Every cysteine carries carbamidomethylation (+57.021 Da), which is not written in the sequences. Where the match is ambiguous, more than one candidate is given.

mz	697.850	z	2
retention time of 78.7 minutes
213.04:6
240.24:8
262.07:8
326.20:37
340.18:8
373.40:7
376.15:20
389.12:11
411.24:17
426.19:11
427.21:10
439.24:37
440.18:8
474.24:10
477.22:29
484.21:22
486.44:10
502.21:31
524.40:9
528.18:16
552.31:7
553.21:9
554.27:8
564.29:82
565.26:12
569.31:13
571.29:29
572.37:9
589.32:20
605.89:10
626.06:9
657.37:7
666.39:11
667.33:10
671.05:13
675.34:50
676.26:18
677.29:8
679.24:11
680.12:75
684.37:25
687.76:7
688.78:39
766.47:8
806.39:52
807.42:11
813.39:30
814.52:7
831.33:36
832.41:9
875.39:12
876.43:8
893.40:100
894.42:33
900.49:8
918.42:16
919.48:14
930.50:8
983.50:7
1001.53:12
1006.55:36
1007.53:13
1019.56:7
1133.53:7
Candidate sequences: {"GSLMLSLESTNSR": "99%"}
Modified residues: none; Chemical formula: C56H99N17O22S; Theoretical neutral mass: 1393.6871 Da; Backbone bonds with an ion: 9 of 12; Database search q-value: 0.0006; Taxon: Thermaerobacillus caldiproteolyticus; Precursor neutral mass: 1393.685 Da; Order not shown by the fragments: G1-S2, L7-E8, S12-R13
Annotated peaks: 262.07 y2 | 376.15 y3 | 389.12 b4 | 474.24 a5 | 477.22 y4 | 484.21 b5-H2O | 502.21 b5 | 564.29 y5 | 565.26 y5 isotope | 569.31 y10^2 | 571.29 b6-H2O | 572.37 b6-H2O isotope | 589.32 b6 | 626.06 y11^2 | 684.37 b7-H2O | 688.78 prec-H2O^2 | 806.39 y7 | 807.42 y7 isotope | 813.39 b8-H2O | 814.52 b8-H2O isotope | 831.33 b8 | 832.41 b8 isotope | 875.39 y8-H2O | 893.40 y8 | 894.42 y8 isotope | 900.49 b9-H2O | 918.42 b9 | 1001.53 b10-H2O | 1006.55 y9 | 1007.53 y9 isotope | 1019.56 b10 | 1133.53 b11

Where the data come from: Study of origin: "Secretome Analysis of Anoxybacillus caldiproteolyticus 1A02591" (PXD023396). Material from Thermaerobacillus caldiproteolyticus was analysed. Sample details: strain: 1A02591; material: culture supernatant (secretome); medium: casein medium (0.3% casein, 0.2% yeast extract, artificial seawater, pH 7.5); time: 12 h growth at 55°C; extract: TCA/acetone precipitated proteins, trypsin digest; genome: JAEILW000000000. The proteins were cleaved with trypsin. The spectra come from LTQ Orbitrap Elite, and fragmentation was by CID. Fragment tolerance: 0.5 m/z.